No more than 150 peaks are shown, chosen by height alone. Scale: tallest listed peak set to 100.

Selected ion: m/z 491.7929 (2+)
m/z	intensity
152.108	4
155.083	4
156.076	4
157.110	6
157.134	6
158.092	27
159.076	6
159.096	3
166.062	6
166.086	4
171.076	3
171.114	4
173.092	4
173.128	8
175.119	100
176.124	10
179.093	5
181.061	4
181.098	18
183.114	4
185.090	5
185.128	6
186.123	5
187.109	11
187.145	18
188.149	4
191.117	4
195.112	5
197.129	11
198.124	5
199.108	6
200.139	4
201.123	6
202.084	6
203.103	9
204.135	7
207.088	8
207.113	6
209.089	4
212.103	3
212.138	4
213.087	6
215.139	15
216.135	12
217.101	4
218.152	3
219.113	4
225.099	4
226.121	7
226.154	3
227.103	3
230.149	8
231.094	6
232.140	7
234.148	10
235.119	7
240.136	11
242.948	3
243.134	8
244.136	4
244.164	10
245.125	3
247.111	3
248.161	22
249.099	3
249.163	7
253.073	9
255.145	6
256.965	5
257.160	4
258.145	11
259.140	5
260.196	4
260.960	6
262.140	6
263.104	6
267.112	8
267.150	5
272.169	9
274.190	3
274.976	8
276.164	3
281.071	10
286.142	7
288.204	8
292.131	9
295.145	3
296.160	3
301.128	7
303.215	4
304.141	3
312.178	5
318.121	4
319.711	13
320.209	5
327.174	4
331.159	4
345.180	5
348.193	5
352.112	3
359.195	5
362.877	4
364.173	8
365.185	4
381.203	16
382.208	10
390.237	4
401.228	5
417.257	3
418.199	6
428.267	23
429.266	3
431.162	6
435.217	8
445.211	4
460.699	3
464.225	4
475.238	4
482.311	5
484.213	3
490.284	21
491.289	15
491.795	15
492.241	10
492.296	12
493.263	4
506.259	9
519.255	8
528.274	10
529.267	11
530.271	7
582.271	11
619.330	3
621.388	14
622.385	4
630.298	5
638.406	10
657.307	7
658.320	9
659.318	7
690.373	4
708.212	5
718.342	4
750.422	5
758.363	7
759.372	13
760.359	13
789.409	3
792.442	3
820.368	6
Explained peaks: 175.12 y1+, 272.17 y2+, 482.31 y4+, 638.41 y5+, 319.71 y5++, 171.11 b2+, 258.15 b3+, 345.18 b4+, 157.11 y1-H2O+, 158.09 y1-NH3+, 255.15 y2-NH3+, 621.39 y5-NH3+, 240.14 b3-H2O+, 230.15 a3+, 491.80 prec++, 159.10 y1-NH3+ M+1, 176.12 y1+ M+1, 492.30 prec++ M+1, 622.39 y5-NH3+ M+1
Candidate: GLSSRIPPR - 0.95
Precursor error: -0.7 ppm
Share of listed intensity explained: 24%
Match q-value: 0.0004
Observed mass: 981.571 Da

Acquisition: The sample was prepared from Homo sapiens. Sample details: material: chorionic villus. The peptides result from digestion with trypsin. The peptides were measured on Q Exactive.